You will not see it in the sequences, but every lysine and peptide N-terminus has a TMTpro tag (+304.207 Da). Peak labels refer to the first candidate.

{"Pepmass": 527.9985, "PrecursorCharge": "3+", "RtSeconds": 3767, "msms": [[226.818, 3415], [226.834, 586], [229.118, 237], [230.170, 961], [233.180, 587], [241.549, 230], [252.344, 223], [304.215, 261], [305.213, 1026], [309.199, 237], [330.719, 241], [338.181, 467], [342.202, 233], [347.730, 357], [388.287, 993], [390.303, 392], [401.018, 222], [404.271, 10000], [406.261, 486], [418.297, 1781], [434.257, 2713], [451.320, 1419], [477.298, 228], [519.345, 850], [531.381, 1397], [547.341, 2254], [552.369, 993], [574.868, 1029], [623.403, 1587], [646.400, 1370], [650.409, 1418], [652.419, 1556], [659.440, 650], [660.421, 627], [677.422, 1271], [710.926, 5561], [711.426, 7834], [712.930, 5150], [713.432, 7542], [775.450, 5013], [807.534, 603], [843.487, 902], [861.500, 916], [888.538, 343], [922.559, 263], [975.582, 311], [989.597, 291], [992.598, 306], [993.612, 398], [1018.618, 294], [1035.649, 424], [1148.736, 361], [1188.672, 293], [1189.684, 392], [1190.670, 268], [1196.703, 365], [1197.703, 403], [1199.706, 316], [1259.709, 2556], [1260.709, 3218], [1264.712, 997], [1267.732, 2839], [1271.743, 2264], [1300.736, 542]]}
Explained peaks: 304.215: y2++ +KR; 347.730: y3++ +S; 807.534: y4 +L; 404.271: y4++; 922.559: y5 +D; 1035.649: y6 +L; 1148.736: y7 +I; 574.868: y7++; 434.257: b1 +E; 547.341: b2 +I; 660.421: b3 +L; 775.450: b4 +D; 888.538: b5 +L; 975.582: b6 +S; 677.422: y3-NH3; 1018.618: y6-NH3; 406.261: a1; 519.345: a2; 342.202: int. ILD; 305.213: intact tag
Top hit: EILDLSKR
ID confidence: 0.60
Could also be: EIIDLSKR, probability 0.35
Leucine and isoleucine cannot be told apart here.
Neutral mass: 1580.974 Da

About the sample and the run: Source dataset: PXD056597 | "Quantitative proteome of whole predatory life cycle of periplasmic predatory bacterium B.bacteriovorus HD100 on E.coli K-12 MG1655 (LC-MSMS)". Sample origin: Bdellovibrio bacteriovorus HD100. The sample: strain: HD100 and K-12 MG1655; material: cell pellet; genotype: wild type; medium: Ca/HEPES buffer. Protein digestion was performed with trypsin. Instrument = Orbitrap Fusion Lumos.